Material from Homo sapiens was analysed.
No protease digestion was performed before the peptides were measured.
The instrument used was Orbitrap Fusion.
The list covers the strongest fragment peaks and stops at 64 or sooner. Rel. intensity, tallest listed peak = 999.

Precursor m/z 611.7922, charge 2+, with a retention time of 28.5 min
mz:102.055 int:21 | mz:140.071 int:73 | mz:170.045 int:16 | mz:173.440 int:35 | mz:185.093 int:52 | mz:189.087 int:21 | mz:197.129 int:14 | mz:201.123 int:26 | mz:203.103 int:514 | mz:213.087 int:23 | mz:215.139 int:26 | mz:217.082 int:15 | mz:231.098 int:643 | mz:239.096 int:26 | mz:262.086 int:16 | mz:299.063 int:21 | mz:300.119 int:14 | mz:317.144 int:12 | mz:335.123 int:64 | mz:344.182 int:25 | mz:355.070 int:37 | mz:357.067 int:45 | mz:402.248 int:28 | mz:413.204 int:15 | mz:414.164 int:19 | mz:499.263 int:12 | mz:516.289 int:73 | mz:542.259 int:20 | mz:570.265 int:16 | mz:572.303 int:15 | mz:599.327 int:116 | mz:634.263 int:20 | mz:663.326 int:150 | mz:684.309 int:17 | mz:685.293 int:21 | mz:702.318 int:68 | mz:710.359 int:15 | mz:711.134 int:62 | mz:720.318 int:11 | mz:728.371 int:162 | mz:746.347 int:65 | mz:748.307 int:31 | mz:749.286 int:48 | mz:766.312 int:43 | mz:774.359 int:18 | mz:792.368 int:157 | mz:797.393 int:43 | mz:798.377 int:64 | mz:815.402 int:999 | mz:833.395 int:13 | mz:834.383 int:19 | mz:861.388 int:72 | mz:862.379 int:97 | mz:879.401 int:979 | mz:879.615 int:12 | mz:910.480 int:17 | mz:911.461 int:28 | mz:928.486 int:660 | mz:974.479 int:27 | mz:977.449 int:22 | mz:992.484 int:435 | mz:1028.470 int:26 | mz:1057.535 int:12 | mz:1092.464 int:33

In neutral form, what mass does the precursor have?
1221.570 Da, obtained as 2 × (m/z − 1.00728).

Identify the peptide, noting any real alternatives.
TEISEM[Oxidation]NRNI [99%]

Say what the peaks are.
y3 402.25
y4 516.29
y5 663.33
y6 792.37
y7 879.40
y8 992.48
b2 231.10
b3 344.18
y4-NH3 499.26
y5-CH4SO 599.33
y6-CH4SO 728.37
y6-H2O 774.36
y7-CH4SO 815.40
y7-H2O 861.39
y7-NH3 862.38
y8-CH4SO 928.49
y8-H2O 974.48
y9-CH4SO 1057.54
b2-H2O 213.09
b4-H2O 413.20
a2 203.10
internal SE-CO 189.09
internal IS 201.12
internal SE 217.08
internal M[Oxidation]N 262.09
Imm-E 102.06